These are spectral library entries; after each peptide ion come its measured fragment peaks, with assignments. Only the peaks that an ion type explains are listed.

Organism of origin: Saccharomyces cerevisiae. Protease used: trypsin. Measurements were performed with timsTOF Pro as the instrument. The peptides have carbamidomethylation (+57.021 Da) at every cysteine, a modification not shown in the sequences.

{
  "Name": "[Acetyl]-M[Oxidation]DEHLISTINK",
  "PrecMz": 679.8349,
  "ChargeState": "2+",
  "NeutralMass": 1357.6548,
  "data": [[261.1542,1.5,"y2"],[374.2393,1.2,"y3"],[507.1821,1.9,"b4-64"],[543.1874,1.4,"a4"],[562.3181,4.7,"y5"],[571.1780,4.5,"b4"],[620.2640,2.5,"b5-64"],[670.8251,2.0,"precursor-18^2"],[675.4022,3.7,"y6"],[684.2640,4.1,"b5"],[733.3494,1.5,"b6-64"],[788.4846,2.7,"y7"],[797.3465,3.6,"b6"],[884.3851,1.0,"b7"],[925.5440,3.5,"y8"],[967.4192,1.8,"b8-18"],[985.4236,1.1,"b8"],[1169.6147,2.2,"y10"],[1358.6594,100.0,"precursor"]]
}
Est. probability: 99%

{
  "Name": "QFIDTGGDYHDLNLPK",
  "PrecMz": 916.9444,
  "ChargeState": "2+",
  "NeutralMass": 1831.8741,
  "data": [[244.1664,3.5,"y2"],[248.1388,5.2,"a2"],[357.2500,1.4,"y3"],[372.1929,1.5,"b3-17"],[389.2191,4.1,"b3"],[471.2955,4.4,"y4"],[487.2224,2.5,"b4-17"],[584.3749,1.4,"y5"],[588.2638,1.2,"b5-17"],[605.2894,1.8,"b5"],[699.3983,1.2,"y6"],[722.8306,2.8,"y13^2"],[816.3427,2.4,"b8-18"],[999.5237,1.0,"y8"],[1114.5715,1.0,"y9"],[1329.6373,1.6,"y12"],[1557.7579,5.6,"y14"],[1832.8778,100.0,"precursor"]]
}
Est. probability: 99%

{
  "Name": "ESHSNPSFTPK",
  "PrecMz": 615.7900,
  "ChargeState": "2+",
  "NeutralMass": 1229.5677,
  "data": [[336.1353,4.5,"b3-18"],[345.2138,1.3,"y3"],[354.1350,3.1,"b3"],[441.1713,5.4,"b4"],[498.7447,1.3,"y9-18^2"],[507.7527,12.7,"y9^2"],[537.2045,5.6,"b5-18"],[542.2601,1.8,"y10-18^2"],[551.2696,6.3,"y10^2"],[555.2193,6.9,"b5"],[676.3599,3.6,"y6"],[790.4023,6.2,"y7"],[877.4388,9.1,"y8"],[886.3590,2.7,"b8"],[969.4070,4.1,"b9-18"],[987.4207,2.8,"b9"],[1230.5734,100.0,"precursor"]]
}
Est. probability: 99%